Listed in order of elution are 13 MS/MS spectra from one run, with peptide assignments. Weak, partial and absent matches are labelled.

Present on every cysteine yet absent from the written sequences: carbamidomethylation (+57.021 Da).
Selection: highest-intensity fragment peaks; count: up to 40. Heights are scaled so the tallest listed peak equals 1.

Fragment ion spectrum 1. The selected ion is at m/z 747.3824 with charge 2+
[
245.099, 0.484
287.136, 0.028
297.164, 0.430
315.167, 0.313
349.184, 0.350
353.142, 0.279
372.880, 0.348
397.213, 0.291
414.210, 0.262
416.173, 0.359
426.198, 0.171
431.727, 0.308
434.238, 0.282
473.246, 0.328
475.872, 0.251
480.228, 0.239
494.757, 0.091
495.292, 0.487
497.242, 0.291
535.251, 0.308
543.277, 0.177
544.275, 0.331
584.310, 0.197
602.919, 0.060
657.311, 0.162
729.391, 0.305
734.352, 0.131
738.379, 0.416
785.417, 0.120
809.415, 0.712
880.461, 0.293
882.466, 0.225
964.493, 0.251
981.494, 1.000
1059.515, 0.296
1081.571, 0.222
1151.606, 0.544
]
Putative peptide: AAAEAVTAAGDAKYGK
How sure: highly likely, 90%
PTMs: none; Theoretical neutral mass: 1492.7522 Da; Precursor error: -1.3 ppm; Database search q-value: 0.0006; Residues the ladder does not order: A1-E4, A5-V6, T7-A8, G10-A12, K13-K16
Explained peaks:
ion	m/z
DAK internal	315.167
y3-H2O	349.184
y9-H2O(2+)	431.727
y4	495.292
y7	738.379
y8	809.415
y10	981.494
y12	1151.606

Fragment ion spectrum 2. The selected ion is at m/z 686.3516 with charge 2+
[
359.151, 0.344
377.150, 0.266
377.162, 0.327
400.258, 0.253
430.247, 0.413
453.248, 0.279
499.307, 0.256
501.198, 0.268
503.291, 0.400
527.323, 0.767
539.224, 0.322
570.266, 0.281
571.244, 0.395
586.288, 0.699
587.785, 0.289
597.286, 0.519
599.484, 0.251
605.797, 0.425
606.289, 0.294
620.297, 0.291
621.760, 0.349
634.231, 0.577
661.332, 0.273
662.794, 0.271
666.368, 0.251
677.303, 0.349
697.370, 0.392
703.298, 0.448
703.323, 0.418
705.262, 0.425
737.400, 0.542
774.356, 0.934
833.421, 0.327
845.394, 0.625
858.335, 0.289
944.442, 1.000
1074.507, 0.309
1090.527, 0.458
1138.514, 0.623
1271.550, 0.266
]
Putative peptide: TVVGAVAAGGGAGGGDR
How sure: highly likely, 90%
PTMs: none; Theoretical neutral mass: 1370.6902 Da; Precursor error: -1.2 ppm; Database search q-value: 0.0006; Residues the ladder does not order: T1-V2, V3-A5, G9-R17
Explained peaks:
ion	m/z
b6	527.323
y15(2+)	586.288
y9	703.323
y10	774.356
y11	845.394
y12	944.442

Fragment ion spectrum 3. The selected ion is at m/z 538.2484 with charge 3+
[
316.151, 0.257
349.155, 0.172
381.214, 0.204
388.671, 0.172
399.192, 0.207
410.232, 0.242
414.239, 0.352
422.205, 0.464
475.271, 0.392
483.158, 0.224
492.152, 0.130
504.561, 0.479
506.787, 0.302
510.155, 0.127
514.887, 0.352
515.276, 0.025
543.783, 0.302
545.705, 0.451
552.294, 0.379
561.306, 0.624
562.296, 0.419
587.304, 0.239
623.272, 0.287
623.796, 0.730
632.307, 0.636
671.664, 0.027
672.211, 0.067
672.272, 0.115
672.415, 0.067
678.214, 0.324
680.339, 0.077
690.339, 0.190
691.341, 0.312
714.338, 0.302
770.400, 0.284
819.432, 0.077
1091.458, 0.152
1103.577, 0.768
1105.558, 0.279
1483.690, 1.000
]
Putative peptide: EGYCGEVKESDLAR
How sure: highly likely, 90%
PTMs: only the fixed ones; Theoretical neutral mass: 1611.7199 Da; Precursor error: +2.2 ppm; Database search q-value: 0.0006; Residues the ladder does not order: G2-Y3, G5-K8, S10-R14
Explained peaks:
ion	m/z
SDL internal	316.151
GEVK internal	414.239
b4-H2O	492.152
y9-NH3(2+)	515.276
y10-NH3(2+)	543.783
y10(2+)	552.294
y5	561.306
y11-NH3(2+)	623.796
y11(2+)	632.307
b6-H2O	678.214
y6	690.339
y10	1103.577
y13	1483.690

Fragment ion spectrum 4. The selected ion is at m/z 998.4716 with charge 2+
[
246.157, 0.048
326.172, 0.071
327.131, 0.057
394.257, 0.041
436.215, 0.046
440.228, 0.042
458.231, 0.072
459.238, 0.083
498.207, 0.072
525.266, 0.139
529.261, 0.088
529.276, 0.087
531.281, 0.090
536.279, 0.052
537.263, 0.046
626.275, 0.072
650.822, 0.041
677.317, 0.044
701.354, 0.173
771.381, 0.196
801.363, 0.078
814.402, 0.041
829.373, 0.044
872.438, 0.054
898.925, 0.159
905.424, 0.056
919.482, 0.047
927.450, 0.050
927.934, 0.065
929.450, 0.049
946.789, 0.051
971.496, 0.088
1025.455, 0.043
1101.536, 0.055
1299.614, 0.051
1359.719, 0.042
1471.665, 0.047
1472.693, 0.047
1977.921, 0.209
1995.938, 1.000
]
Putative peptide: AAGPVEGDAGAEQAATAAPDAR
How sure: highly likely, 90%
PTMs: none; Theoretical neutral mass: 1994.9294 Da; Precursor error: -0.4 ppm; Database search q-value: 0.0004; Residues the ladder does not order: P4-E6, G7-D8, A9-E12, Q13-A15, T16-A17, P19-D20, A21-R22
Explained peaks:
ion	m/z
y2	246.157
PVE internal	326.172
y4-H2O	440.228
y4	458.231
b6	525.266
y5	529.276
y7	701.354
y19(2+)	898.925
y20(2+)	927.450
y10	971.496
b12	1025.455
y14	1299.614
y16	1471.665
parent	1995.938

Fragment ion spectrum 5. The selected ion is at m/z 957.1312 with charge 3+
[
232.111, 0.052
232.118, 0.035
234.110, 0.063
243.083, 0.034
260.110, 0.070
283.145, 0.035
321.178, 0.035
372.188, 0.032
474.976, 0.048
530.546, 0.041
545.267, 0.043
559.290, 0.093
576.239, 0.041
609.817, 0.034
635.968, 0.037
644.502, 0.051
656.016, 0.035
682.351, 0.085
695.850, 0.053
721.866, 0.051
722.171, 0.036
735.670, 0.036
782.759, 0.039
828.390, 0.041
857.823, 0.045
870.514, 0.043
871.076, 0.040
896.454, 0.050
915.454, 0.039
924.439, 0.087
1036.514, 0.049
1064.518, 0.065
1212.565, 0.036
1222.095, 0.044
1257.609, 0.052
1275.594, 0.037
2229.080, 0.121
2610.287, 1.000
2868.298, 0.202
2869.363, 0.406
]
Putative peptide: VCPAGGVTGAAVDGPGGGTATPAANAAGKDSKS
How sure: about even, 60%
Explained peaks:
ion	m/z
a2	232.111
b2	260.110
y3	321.178
AGKD internal	372.188
y25(2+)	1064.518
b14	1212.565
y26	2229.080
y31	2610.287

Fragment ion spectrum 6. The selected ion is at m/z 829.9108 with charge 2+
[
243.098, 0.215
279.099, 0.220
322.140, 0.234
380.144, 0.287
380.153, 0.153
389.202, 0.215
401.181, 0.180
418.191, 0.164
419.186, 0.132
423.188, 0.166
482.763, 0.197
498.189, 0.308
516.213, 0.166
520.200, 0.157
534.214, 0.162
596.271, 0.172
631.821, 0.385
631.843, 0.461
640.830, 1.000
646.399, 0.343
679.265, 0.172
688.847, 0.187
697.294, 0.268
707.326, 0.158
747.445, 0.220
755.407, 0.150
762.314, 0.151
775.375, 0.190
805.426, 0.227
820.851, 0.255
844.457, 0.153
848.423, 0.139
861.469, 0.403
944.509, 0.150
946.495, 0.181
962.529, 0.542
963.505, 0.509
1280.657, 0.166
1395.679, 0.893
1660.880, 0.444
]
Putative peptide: TYDPGYTNTTAVISR
How sure: highly likely, 90%
PTMs: none; Theoretical neutral mass: 1657.7948 Da; Precursor error: +7.4 ppm; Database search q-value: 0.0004; Residues the ladder does not order: T1-D3, P4-G5, T10-R15
Explained peaks:
ion	m/z
GYT internal	322.140
b3	380.144
TNTT internal	418.191
b5-H2O	516.213
b5	534.214
y12-NH3(2+)	631.821
y6	646.399
b6-H2O	679.265
y13-H2O(2+)	688.847
b6	697.294
y7	747.445
y8-NH3	844.457
y8	861.469
y9-H2O	944.509
y9	962.529

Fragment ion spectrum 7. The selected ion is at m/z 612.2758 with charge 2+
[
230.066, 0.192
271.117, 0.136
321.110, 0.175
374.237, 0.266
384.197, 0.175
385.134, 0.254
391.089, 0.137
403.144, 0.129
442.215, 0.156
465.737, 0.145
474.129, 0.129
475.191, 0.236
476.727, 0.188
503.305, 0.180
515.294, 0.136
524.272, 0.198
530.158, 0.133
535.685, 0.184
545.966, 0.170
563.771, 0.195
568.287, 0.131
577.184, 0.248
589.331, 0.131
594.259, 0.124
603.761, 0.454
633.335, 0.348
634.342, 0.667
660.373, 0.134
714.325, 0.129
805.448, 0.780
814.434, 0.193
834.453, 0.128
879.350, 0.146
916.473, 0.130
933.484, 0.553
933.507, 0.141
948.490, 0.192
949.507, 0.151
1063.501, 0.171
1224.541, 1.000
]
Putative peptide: CDDTMNLGGIK
How sure: highly likely, 90%
PTMs: only the fixed ones; Theoretical neutral mass: 1222.5322 Da; Precursor error: +4.0 ppm; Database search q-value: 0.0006; Residues the ladder does not order: T4-L7, G8-K11
Explained peaks:
ion	m/z
y4	374.237
b3	391.089
y9-H2O(2+)	465.737
b4-H2O	474.129
parent-NH3(2+)	603.761
y9	948.490
y10	1063.501

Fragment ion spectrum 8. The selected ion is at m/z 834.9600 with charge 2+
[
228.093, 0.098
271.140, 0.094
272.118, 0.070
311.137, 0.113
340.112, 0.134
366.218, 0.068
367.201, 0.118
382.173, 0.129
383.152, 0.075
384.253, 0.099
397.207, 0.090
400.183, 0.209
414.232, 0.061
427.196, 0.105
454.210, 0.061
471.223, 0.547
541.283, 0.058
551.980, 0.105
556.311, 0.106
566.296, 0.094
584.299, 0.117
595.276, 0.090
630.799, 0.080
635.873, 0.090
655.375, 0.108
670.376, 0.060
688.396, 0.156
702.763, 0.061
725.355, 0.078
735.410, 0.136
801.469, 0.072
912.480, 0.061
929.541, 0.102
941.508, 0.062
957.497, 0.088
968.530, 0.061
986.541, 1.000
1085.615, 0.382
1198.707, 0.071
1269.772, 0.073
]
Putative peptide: EAQAALVGELGGAAGARK
How sure: about even, 60%
Explained peaks:
ion	m/z
AQA internal	271.140
b3-H2O	311.137
b4-H2O	382.173
b4-NH3	383.152
b4	400.183
b5	471.223
y6-NH3	556.311
b6-H2O	566.296
b6	584.299
y8-NH3	670.376
y10-NH3	912.480
y11-H2O	968.530
y11	986.541
y12	1085.615
y13	1198.707

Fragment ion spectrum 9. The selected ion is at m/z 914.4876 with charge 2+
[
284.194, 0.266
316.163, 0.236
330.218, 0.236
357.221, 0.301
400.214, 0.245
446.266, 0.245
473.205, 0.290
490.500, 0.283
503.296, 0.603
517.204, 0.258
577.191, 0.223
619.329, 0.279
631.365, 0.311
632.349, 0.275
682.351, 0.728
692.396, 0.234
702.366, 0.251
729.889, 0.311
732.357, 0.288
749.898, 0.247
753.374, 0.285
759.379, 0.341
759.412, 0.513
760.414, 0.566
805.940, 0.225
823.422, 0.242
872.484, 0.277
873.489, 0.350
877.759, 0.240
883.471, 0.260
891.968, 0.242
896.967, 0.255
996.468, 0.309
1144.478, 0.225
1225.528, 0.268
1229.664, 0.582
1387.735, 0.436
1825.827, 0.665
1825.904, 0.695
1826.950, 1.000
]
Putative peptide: AQLQSATQQLQQLQSR
How sure: highly likely, 90%
PTMs: none; Theoretical neutral mass: 1826.9599 Da; Precursor error: +0.4 ppm; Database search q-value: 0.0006; Residues the ladder does not order: A1-Q4, S5-A6, T7-L10, L13-R16
Explained peaks:
ion	m/z
y4	503.296
b7-H2O	682.351
y6	759.412
y14-H2O(2+)	805.940
y10	1229.664
y12	1387.735

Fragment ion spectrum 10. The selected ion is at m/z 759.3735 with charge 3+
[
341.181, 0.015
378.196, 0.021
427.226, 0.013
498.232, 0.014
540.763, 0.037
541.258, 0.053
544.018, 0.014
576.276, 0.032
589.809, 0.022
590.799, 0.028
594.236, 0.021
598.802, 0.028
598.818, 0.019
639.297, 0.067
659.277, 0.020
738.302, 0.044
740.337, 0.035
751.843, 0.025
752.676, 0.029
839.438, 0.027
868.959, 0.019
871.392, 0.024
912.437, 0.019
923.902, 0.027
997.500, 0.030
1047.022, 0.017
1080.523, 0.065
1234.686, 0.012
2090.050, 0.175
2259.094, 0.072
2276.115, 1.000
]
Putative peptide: WPAEDIRGISAPAATTSSSSGSK
How sure: highly likely, 90%
PTMs: none; Theoretical neutral mass: 2275.1081 Da; Precursor error: -4.1 ppm; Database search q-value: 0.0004; Residues the ladder does not order: P2-D5, I6-S10, P12-A13, A14-T15, S20-K23
Explained peaks:
ion	m/z
PAAT internal	341.181
y4	378.196
y12(2+)	540.763
y13(2+)	576.276
b11-H2O(2+)	589.809
b11(2+)	598.802
y7	639.297
y8	740.337
y18(2+)	839.438
y10	912.437
y12	1080.523
y22	2090.050
parent	2276.115

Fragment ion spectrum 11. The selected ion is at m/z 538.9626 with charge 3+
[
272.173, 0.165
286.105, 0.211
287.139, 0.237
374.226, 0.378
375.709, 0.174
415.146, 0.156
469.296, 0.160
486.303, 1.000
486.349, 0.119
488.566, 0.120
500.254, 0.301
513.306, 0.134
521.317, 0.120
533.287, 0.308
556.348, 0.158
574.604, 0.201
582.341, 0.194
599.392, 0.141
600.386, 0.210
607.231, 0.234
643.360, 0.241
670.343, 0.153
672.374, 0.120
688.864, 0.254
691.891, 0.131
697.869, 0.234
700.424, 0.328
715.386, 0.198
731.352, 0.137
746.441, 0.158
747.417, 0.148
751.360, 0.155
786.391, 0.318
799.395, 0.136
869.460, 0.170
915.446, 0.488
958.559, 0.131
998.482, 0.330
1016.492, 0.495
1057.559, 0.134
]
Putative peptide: DGIKVASDETLLTPR
How sure: highly likely, 90%
PTMs: none; Theoretical neutral mass: 1613.8625 Da; Precursor error: +2.2 ppm; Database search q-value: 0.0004; Residues the ladder does not order: D1-V5, A6-D8, L12-T13, P14-R15
Explained peaks:
ion	m/z
y2	272.173
y4	486.303
b5	513.306
parent-NH3(3+)	533.287
y5	599.392
y6	700.424
b8	786.391
b9	915.446
b10-H2O	998.482
b10	1016.492

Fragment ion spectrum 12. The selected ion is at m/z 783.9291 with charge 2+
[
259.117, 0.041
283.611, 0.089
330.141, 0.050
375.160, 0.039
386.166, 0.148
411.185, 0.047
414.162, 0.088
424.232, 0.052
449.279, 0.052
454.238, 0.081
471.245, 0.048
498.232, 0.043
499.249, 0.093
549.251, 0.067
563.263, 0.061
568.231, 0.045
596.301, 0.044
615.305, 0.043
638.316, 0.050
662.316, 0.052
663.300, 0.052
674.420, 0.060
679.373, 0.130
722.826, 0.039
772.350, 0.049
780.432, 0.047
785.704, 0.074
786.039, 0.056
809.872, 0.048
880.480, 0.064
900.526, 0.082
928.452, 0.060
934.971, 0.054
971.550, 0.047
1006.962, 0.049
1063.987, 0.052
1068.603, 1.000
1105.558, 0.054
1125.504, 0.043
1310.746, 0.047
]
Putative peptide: GAQELPAPEIVISSR
How sure: highly likely, 90%
PTMs: none; Theoretical neutral mass: 1565.8413 Da; Precursor error: +1.5 ppm; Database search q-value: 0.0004; Residues the ladder does not order: G1-Q3, P8-E9, I10-R15
Explained peaks:
ion	m/z
b4	386.166
b5	499.249
b6	596.301
y6	674.420
y8	900.526
y9	971.550
y10	1068.603
y12	1310.746

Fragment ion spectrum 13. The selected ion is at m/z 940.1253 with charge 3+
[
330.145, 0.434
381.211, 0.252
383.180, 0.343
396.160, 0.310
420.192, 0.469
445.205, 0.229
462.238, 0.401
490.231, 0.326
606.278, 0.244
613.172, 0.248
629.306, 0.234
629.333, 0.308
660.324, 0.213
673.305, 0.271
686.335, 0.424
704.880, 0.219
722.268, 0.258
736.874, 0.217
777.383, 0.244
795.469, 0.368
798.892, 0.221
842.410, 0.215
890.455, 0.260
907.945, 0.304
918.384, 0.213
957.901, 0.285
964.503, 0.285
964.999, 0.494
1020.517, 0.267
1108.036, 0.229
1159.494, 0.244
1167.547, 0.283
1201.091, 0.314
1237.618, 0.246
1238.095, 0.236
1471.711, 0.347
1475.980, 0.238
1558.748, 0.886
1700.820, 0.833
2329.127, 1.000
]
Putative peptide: EFAAANCQLIAASTDTEETHLAWIR
How sure: highly likely, 90%
PTMs: only the fixed ones; Theoretical neutral mass: 2817.3392 Da; Precursor error: +5.3 ppm; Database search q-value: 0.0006; Residues the ladder does not order: E1-A5, C7-I10, T14-T19, H20-R25
Explained peaks:
ion	m/z
b3-H2O	330.145
a5	462.238
b5	490.231
y6	795.469
y15-NH3(2+)	842.410
y19(2+)	1108.036
y10-H2O	1237.618
y12	1471.711
y13	1558.748
y15	1700.820
y20	2329.127

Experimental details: In terms of species, the sample is from Chlamydomonas reinhardtii. Sample details: material: purified mitochondria; extract: immunoprecipitation eluate. The peptides come from proteins digested with trypsin. Measured on Q Exactive.